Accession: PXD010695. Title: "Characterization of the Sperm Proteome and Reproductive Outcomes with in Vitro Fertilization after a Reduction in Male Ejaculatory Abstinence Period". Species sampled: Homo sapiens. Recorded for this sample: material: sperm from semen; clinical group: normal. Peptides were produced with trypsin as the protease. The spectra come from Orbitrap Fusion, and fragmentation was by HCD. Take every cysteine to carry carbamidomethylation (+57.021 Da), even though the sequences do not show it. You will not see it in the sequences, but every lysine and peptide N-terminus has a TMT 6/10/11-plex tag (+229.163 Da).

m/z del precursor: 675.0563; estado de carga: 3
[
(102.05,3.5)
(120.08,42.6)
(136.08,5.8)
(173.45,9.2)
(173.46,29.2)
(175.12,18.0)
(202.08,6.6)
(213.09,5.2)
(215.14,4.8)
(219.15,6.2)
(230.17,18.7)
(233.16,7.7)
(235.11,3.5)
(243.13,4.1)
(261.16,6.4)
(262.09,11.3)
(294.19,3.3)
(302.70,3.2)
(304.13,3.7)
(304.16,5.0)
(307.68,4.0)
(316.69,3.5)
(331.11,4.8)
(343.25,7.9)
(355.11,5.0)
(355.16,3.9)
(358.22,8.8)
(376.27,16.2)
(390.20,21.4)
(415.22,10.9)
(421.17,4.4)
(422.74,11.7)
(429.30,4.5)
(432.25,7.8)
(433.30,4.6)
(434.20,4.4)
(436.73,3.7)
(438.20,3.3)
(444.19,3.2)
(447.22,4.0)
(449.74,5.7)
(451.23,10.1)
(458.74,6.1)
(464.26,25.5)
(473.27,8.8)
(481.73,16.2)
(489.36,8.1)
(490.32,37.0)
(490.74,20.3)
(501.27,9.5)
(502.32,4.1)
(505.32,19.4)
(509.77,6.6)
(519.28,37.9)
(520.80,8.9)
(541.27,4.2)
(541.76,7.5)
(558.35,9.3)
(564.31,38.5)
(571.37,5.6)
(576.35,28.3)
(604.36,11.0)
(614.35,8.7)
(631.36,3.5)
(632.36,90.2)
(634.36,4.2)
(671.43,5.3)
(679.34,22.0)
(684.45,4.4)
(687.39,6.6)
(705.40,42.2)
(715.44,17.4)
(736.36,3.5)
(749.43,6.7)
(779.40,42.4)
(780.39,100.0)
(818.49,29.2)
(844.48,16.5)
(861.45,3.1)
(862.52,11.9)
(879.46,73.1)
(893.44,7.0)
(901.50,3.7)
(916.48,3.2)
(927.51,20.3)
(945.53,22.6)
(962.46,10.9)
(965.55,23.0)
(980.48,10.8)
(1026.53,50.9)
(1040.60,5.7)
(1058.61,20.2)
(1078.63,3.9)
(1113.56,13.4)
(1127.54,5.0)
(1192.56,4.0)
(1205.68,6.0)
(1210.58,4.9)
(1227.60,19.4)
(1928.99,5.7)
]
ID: LFPQETLFLEAKE (firm, 99%)
Modifications: only the fixed ones
Theoretical neutral mass: 2022.1443 Da
Error: +1.4 ppm
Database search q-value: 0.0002
Protein's organism: Homo sapiens
Precursor neutral mass: 2022.147 Da
Residues whose order the peaks leave open: P3-Q4, K12-E13
Peaks accounted for: 120.08 (F immonium), 705.40 (y4), 490.32 (b2), 818.49 (y5), 576.35 (y3), 965.55 (y6), 945.53 (b6), 390.20 (int(FLE)), 927.51 (b6-H2O), 1058.61 (b7), 505.32 (y2), 230.17 (cleaved tag), 715.44 (b4), 844.48 (b5), 558.35 (y3-H2O), 343.25 (b1), 687.39 (y4-H2O), 1205.68 (b8), 1040.60 (b7-H2O), 671.43 (int(LEAK)), 355.16 (int(PQE)), 1078.63 (y7), 102.05 (E immonium)